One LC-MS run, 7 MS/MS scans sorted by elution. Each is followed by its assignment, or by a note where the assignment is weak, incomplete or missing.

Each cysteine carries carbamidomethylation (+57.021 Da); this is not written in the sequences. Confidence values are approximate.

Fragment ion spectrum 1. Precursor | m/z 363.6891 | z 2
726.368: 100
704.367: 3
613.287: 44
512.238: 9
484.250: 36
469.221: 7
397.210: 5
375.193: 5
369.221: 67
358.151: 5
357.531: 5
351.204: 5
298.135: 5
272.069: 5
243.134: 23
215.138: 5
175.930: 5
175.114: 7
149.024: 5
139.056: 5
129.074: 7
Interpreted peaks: -
Best match: not identified

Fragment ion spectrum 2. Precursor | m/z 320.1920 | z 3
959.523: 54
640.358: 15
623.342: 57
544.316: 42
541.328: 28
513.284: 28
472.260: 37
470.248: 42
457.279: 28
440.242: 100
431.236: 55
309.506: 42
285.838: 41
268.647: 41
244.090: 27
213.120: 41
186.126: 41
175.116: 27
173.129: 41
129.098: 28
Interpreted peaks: -
Best match: unassigned

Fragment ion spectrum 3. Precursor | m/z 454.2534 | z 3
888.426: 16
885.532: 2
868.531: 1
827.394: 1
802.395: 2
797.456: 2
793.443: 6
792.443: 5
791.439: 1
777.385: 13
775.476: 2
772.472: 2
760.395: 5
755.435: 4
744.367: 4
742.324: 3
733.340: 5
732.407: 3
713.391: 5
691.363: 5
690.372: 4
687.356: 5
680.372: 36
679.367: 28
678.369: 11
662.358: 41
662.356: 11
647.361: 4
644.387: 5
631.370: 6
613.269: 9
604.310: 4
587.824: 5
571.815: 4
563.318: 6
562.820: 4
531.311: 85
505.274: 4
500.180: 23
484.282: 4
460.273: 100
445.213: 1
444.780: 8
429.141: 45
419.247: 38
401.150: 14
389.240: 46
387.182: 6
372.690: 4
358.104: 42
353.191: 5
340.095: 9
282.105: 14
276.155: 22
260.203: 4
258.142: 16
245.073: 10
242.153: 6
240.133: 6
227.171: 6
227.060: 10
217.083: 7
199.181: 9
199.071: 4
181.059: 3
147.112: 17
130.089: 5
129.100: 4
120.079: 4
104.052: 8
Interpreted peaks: imm M (104.052), y1-18 (129.100), y1 (147.112), y2-18 (258.142), y2 (276.155), y3 (389.240), y4 (460.273), y5 (531.311), y6 (662.356)
Best match: DDIKKVMAAIEK - 85%
Residues whose order the peaks leave open: D1-V6

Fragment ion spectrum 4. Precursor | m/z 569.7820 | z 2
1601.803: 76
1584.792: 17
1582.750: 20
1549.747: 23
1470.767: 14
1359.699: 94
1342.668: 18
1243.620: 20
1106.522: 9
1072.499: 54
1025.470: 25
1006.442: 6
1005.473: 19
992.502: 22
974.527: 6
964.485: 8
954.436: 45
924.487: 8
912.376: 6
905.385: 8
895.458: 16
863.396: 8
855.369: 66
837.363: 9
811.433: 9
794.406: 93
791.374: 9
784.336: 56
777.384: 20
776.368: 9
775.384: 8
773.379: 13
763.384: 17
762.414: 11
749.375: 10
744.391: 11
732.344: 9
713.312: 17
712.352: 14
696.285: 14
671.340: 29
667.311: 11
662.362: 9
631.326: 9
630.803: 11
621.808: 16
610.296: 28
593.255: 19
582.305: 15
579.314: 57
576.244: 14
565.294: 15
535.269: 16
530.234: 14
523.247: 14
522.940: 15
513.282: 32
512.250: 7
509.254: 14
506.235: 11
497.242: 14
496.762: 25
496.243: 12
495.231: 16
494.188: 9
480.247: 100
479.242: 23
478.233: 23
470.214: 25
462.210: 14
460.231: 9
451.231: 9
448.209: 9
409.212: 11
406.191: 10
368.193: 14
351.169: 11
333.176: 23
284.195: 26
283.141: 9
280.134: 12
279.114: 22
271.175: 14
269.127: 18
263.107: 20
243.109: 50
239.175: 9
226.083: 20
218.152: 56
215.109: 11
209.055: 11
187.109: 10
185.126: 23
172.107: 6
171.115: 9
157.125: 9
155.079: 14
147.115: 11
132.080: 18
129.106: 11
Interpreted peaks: -
Best match: unidentified

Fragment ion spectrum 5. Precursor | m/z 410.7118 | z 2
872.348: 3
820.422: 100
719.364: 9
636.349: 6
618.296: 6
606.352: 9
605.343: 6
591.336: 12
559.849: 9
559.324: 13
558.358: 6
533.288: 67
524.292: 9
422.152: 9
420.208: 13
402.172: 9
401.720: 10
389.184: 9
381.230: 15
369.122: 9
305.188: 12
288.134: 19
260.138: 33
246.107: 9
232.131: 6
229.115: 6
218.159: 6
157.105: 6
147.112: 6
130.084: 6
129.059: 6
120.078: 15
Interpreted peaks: y1-17 (130.084), y1 (147.112), a2 (260.138), b2 (288.134), y4 (420.208), y5 (533.288), y6 (719.364)
Best match: TWLDSAK - 80%

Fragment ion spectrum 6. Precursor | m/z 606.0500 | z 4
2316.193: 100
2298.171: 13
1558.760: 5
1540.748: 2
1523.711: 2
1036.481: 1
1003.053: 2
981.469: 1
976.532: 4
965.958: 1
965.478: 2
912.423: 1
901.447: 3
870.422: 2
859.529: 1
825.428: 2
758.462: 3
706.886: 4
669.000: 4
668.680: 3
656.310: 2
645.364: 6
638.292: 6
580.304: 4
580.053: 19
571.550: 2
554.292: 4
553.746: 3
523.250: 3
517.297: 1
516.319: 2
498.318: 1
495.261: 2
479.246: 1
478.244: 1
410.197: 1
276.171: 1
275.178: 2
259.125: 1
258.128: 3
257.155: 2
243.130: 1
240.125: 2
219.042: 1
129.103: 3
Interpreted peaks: -
Best match: not identified

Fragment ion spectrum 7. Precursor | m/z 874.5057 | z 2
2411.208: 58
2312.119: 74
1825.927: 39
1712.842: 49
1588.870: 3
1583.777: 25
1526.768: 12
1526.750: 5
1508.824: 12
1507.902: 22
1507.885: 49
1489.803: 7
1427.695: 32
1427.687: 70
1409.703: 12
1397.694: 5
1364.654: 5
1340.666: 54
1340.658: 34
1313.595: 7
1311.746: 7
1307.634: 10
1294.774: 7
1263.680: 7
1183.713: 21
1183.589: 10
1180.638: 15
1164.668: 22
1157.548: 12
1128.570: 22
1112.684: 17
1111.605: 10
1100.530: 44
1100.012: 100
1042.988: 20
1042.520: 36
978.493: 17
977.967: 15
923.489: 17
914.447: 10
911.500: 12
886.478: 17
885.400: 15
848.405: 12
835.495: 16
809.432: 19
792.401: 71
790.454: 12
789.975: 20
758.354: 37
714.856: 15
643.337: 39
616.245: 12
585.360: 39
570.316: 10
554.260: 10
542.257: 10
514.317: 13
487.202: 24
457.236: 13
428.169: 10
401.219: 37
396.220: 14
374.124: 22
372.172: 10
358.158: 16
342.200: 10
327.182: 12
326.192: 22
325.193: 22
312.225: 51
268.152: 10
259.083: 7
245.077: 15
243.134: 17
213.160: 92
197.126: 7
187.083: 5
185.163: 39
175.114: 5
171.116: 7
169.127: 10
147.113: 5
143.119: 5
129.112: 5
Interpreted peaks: -
Best match: no confident match

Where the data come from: Digestion protease: trypsin.